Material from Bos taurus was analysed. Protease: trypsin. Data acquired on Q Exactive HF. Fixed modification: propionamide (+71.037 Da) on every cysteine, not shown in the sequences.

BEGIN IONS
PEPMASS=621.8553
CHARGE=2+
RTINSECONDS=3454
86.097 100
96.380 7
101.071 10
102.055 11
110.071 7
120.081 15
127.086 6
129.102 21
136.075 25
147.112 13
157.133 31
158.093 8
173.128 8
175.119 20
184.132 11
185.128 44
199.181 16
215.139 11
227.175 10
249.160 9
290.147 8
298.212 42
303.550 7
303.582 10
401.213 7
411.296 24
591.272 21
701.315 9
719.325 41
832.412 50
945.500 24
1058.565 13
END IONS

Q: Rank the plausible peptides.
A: AILLLQTAEDR
Estimated confidence: 99%

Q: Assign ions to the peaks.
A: 175.119 is y1 | 290.147 is y2 | 591.272 is y5 | 719.325 is y6 | 832.412 is y7 | 945.500 is y8 | 185.128 is b2 | 298.212 is b3 | 411.296 is b4 | 158.093 is y1-NH3 | 701.315 is y6-H2O | 157.133 is a2 | 199.181 is int IL-CO | 227.175 is int IL | 86.097 is imm L/I | 101.071 is imm Q | 102.055 is imm E

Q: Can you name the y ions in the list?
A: y1, y2, y5, y6, y7 and y8.